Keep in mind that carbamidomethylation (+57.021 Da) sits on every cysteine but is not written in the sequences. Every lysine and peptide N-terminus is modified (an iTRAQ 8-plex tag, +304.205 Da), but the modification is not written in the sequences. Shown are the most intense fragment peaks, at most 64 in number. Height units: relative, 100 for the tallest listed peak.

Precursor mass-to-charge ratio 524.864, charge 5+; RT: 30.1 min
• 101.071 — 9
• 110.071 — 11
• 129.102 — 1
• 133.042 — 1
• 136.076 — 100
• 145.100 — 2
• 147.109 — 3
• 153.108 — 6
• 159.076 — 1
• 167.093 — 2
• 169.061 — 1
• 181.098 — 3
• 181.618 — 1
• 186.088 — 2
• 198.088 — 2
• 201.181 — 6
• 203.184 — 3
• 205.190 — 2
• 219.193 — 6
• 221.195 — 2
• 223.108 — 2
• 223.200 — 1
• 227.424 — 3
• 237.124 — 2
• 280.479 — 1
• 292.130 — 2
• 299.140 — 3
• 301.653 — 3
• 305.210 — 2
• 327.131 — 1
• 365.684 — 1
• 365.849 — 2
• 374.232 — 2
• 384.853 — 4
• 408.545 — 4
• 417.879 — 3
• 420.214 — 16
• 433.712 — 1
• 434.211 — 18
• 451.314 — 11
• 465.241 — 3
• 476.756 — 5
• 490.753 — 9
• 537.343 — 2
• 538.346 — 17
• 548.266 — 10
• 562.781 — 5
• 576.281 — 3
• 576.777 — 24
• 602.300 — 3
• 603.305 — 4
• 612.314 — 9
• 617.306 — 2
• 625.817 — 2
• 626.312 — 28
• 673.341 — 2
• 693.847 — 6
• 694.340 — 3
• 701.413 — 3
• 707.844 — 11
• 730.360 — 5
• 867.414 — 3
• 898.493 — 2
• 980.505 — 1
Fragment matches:
y1 +K	451.314
y2 +S	538.346
y3 +Y	701.413
b1 +C	465.241
b2 +H	602.300
b2++	301.653
b3 +A	673.341
b4 +G	730.360
b4++	365.684
b5 +H	867.414
b5++	434.211
b6 +L	980.505
b6++	490.753
b8++ +NG	576.281
b9++ +V	625.817
y6-H2O	898.493
b9-NH3++	617.306
int. GT	159.076
int. QG	186.088
int. YQ	292.130
int. YY-CO	299.140
int. YY	327.131
Imm-Q	101.071
Imm-H	110.071
Imm-C(cam)	133.042
Imm-Y	136.076
cleaved tag	305.210
Proposed peptide: CHAGHLNGVYYQGGTYSK
Assignment confidence: 99%
Modifications: only the fixed ones; Theoretical neutral mass: 2619.3114 Da; Matched intensity: 54%; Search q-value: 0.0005; Precursor neutral mass: 2619.284 Da

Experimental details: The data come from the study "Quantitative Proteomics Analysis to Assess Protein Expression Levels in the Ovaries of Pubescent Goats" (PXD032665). This sample is of Capra hircus origin. Recorded for this sample: strain: Anhui white goat; material: ovary; itraq mix: prepubertal and pubertal ovaries. Cleaved with trypsin. MS instrument: Q Exactive HF.